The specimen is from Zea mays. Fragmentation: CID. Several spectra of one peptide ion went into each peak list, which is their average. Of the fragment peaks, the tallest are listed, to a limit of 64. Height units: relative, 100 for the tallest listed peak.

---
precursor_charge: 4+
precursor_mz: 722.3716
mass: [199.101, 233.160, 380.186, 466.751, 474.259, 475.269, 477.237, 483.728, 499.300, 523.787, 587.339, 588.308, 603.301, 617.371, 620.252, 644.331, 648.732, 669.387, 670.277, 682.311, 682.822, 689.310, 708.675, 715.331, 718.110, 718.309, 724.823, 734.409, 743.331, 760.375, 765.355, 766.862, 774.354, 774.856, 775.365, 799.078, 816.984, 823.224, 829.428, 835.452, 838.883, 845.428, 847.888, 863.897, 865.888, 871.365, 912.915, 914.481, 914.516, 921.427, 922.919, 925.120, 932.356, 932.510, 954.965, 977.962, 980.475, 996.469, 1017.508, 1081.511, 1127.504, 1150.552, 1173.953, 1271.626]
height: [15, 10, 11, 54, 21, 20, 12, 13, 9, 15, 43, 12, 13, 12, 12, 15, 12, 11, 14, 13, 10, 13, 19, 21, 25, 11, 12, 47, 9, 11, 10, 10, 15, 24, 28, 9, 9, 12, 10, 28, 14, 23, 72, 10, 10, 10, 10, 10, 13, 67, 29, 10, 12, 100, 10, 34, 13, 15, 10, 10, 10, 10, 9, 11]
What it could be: {"PLHEELYNMHPSVFFLPTFLEAVR": "firm"}
Calculated monoisotopic mass: 2885.4575 Da
Explained intensity: 60%
Residues whose order the peaks leave open: P1-E4, E5-N8, H10-S12, A22-R24
Annotated peaks:
* 199.101 = int(PT)
* 380.186 = int(LHE)
* 466.751 = y8++
* 474.259 = y4
* 477.237 = b4
* 587.339 = y5
* 588.308 = y10-NH3++
* 718.110 = prec-NH3++++
* 724.823 = b12++
* 734.409 = y6
* 765.355 = b13-H2O++
* 774.354 = b13++
* 774.856 = b13++ 13C
* 775.365 = b13++ 13C2
* 835.452 = y7
* 838.883 = b14-H2O++
* 847.888 = b14++
* 912.915 = b15-NH3++
* 914.481 = y8-H2O
* 921.427 = b15++
* 932.510 = y8
* 977.962 = b16++
* 996.469 = b8
* 1127.504 = b9
* 1150.552 = b19++
* 1271.626 = b21++